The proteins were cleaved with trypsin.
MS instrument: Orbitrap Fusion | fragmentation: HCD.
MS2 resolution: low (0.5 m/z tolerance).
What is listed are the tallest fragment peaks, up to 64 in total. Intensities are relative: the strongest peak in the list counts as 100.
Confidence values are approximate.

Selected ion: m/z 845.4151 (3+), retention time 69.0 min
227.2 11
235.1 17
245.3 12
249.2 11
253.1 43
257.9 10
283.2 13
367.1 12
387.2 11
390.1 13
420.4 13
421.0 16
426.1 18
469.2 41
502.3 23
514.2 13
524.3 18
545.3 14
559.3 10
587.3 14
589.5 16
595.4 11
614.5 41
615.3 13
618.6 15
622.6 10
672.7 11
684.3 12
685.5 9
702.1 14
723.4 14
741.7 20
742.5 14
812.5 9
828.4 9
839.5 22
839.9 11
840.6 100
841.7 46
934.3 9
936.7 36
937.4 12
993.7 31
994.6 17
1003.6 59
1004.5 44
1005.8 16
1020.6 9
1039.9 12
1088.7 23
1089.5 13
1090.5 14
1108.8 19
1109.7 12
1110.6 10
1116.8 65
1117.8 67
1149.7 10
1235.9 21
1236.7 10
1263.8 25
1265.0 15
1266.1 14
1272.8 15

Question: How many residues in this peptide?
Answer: Length: 22 residues.

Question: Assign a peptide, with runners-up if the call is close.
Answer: RTENLPEYIFYDGPPFATGLPH (0.99)

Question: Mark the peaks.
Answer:
ion	m/z
y2	253.1
y5	524.3
y6	595.4
y9	936.7
y9++	469.2
y10	993.7
y11	1108.8
b3	387.2
b5	614.5
b7	840.6
b7++	421.0
b8	1003.6
b8++	502.3
b9	1116.8
b10	1263.8
b5 isotope	615.3
b7 isotope	841.7
y10 isotope	994.6
b8 isotope	1004.5
y11 isotope	1109.7